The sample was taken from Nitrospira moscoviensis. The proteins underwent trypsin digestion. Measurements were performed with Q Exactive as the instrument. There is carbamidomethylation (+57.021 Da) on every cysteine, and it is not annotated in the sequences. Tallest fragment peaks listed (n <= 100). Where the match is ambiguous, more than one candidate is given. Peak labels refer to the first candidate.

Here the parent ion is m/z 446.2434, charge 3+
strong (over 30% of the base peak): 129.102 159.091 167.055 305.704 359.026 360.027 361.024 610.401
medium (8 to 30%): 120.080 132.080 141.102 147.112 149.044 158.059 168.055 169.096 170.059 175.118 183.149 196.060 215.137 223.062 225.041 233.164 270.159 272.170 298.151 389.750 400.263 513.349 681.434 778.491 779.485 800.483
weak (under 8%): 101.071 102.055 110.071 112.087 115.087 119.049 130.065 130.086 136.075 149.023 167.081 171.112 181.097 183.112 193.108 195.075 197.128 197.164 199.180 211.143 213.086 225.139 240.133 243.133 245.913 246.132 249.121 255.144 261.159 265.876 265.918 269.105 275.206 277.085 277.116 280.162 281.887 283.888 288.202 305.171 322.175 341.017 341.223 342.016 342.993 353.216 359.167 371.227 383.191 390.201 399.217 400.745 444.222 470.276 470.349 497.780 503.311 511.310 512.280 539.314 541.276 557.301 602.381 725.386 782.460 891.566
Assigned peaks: 129.102 (y1-H2O+) | 120.080 (F immonium) | 233.164 (a2+) | 800.483 (y7+) | 147.112 (y1+) | 275.206 (y2+) | 102.055 (E immonium) | 130.086 (y1-NH3+) | 503.311 (y4+) | 400.745 (y7++) | 261.159 (b2+) | 602.381 (y5+) | 390.201 (b3+)
Best candidate: LFEM[Oxidation]PTVVEKK 90%
Mods: oxidation on M4 | Calculated monoisotopic mass: 1335.7108 Da | Explained intensity: 14% | Bonds covered: 7 of 10 | Protein: Uncharacterized protein (NITMOv2_3628, A0A0K2GGD6) | Location: 273-283 | Organism: Nitrospira moscoviensis | Precursor neutral mass: 1335.708 Da | Order not fixed by the main ion series: L1-F2, P5-T6, V8-E9
Apparently also in the isolation window: WKELPAPIKPR [z=3] - 175.118 (y1+) | 272.170 (y2+) | 400.263 (y3+) | 444.222 (b3+) | 513.349 (y4+) | 557.301 (b4+) | 610.401 (y5+) | 681.434 (y6+) | 778.491 (y7+)